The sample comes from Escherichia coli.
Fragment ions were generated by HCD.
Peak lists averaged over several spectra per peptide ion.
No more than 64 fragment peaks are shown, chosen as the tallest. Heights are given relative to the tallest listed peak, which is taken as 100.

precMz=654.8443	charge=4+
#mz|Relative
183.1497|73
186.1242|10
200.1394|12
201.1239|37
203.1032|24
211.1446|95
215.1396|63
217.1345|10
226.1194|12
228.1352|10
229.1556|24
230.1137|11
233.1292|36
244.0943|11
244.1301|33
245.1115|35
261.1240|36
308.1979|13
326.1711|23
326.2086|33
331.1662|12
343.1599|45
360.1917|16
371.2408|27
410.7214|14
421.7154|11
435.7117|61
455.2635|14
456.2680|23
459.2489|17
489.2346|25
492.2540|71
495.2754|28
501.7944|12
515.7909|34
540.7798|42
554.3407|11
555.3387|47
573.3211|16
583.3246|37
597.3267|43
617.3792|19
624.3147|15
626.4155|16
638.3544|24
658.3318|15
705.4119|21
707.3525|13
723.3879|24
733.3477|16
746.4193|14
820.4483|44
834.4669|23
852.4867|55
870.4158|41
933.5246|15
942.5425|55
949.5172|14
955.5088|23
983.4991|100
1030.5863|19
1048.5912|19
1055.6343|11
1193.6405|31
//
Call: ELNEQ[Deamidated]LEENLGYKLPVEFVPVR (speculative, 30%); ELN[Deamidated]EQLEENLGYKLPVEFVPVR (speculative, 20%); ELNEQLEEN[Deamidated]LGYKLPVEFVPVR (speculative, 10%)
The fragments leave the site open.
Ion assignments for the leading candidate: 371.2408 is y3 +PVR | 186.1242 is y3++ | 617.3792 is y5 +FV | 746.4193 is y6 +E | 942.5425 is y8 +PV | 1055.6343 is y9 +L | 215.1396 is a2